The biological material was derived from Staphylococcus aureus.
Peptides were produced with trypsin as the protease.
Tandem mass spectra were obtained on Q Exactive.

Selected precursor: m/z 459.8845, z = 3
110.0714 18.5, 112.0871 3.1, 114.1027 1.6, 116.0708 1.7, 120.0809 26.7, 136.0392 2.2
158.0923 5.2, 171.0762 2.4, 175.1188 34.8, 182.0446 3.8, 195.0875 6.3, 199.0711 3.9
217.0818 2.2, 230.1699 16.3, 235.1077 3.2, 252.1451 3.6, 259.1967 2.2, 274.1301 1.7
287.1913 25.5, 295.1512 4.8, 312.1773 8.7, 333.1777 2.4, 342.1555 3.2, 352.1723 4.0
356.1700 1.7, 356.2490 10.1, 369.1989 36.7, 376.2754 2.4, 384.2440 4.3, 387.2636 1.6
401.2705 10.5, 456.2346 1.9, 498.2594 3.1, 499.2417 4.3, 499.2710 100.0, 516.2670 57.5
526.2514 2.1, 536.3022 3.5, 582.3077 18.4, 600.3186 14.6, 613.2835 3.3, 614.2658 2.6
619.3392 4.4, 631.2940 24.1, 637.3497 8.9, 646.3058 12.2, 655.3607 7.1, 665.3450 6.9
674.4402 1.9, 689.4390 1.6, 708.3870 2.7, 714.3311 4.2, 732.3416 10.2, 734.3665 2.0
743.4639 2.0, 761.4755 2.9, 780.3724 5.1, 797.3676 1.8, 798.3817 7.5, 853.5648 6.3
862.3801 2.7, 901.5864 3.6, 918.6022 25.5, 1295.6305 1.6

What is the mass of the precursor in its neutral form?
The calculation (m/z − 1.00728) × 3 returns 1376.632 Da.

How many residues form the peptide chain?
Number of residues: 10.

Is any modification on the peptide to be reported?
Yes, modified as follows: a TMT 6/10/11-plex tag on the N-terminus and oxidation on M4.

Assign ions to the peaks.
* 175.12 = y(1)
* 312.18 = y(2)
* 369.20 = y(3)
* 516.27 = y(4)
* 631.29 = y(5)
* 732.34 = y(6)
* 287.19 = b(1)
* 384.24 = b(2)
* 499.27 = b(3)
* 646.31 = b(4)
* 862.38 = b(6)
* 158.09 = y(1)-NH3
* 295.15 = y(2)-NH3
* 352.17 = y(3)-NH3
* 498.26 = y(4)-H2O
* 499.24 = y(4)-NH3
* 613.28 = y(5)-H2O
* 614.27 = y(5)-NH3
* 714.33 = y(6)-H2O
* 582.31 = b(4)-CH4SO
* 798.38 = b(6)-CH4SO
* 259.20 = a(1)
* 356.25 = a(2)
* 195.09 = int GH
* 199.07 = int TD-H2O
* 217.08 = int TD
* 342.16 = int FGH
* 110.07 = H immonium
* 112.09 = R-NH3 immonium
* 120.08 = F immonium
* 230.17 = whole tag

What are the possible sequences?
- (tmt)-GPDM(ox)TDFGHR [99%]

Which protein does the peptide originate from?
Thymidylate synthase (thyA, P0A0M5), residues 101 to 110; it is shared, with other genes numbering 6.

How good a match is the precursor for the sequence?
Theoretical m/z = 459.8855, thus error = -2.1 ppm.